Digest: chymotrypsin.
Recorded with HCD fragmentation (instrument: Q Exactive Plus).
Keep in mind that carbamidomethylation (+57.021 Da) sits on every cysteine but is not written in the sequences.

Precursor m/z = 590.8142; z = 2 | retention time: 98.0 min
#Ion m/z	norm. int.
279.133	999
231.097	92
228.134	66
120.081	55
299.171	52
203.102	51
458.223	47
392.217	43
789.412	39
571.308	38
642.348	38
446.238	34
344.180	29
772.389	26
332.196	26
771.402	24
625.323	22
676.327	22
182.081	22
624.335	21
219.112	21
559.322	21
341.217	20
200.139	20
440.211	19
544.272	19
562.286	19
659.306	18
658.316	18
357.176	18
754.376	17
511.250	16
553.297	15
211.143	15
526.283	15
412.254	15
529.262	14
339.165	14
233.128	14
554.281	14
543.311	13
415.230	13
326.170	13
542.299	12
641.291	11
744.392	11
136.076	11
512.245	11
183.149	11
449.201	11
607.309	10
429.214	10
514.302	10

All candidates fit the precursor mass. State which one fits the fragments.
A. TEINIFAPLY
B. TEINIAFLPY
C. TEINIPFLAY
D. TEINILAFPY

B, which is TEINIAFLPY. How many b and y ions match? 7 for A, 9 for B, 5 for C and 6 for D.

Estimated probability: 0.99
Peak assignments: imm(F) (120.081); imm(Y) (136.076); y1 (182.081); int LP-CO (183.149); int IN-CO (200.139); a2 (203.102); int LP (211.143); int AF (219.112); int IN (228.134); b2 (231.097); y2 (279.133); int NIA (299.171); b3-H2O (326.170); int IAF (332.196); int EIN-H2O (339.165); int INI (341.217); b3 (344.180); int EIN (357.176); y3 (392.217); int INIA (412.254); b4-H2O (440.211); int NIAF (446.238); b4 (458.223); a5 (543.311); b5-H2O (553.297); b5-NH3 (554.281); b5 (571.308); b6-H2O (624.335); b6-NH3 (625.323); b6 (642.348); b7-H2O (771.402); b7-NH3 (772.389); b7 (789.412)